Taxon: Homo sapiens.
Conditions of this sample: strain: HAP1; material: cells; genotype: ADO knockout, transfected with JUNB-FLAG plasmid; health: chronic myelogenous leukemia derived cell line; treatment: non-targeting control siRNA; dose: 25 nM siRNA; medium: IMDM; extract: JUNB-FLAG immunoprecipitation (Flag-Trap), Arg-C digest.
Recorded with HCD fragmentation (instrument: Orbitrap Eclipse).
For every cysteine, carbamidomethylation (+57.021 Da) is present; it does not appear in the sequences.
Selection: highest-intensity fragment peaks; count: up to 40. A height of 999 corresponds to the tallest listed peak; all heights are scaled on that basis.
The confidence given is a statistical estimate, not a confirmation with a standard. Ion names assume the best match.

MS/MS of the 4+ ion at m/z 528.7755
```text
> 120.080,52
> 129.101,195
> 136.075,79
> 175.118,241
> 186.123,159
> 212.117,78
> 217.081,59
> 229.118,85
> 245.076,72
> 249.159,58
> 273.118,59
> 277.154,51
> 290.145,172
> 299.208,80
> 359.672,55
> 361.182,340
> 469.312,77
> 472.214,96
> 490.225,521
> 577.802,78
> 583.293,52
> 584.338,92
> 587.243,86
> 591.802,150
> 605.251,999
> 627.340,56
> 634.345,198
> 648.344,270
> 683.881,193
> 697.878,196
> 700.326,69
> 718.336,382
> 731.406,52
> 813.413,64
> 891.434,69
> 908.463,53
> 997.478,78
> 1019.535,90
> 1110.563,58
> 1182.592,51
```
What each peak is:
175.118  y1 +R
290.145  y2 +D
361.182  y3 +A
490.225  y4 +E
605.251  y5 +D
718.336  y6 +L
359.672  y6++
186.123  b2 +GK
299.208  b3 +I
469.312  b5 +GL
584.338  b6 +D
731.406  b7 +F
891.434  b8 +C
1019.535  b9 +K
1182.592  b10 +Y
591.802  b10++
648.344  b11++ +L
697.878  b12++ +V
273.118  y2-NH3
472.214  y4-H2O
587.243  y5-H2O
700.326  y6-H2O
583.293  b10-NH3++
217.081  int(DE-CO)
229.118  int(LD)
245.076  int(DE)
249.159  int(YL-CO)
277.154  int(YL)
120.080  Imm-F
136.075  Imm-Y
Proposed peptides: {"GKIGLDFCKYLVLDEADR": "99%"}
Chemical formula: C94H150N24O29S; Monoisotopic mass: 2111.0721 Da; Mass error: +0.4 ppm; Intensity explained: 82%; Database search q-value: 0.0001; Residues whose order the peaks leave open: G1-K2, G4-L5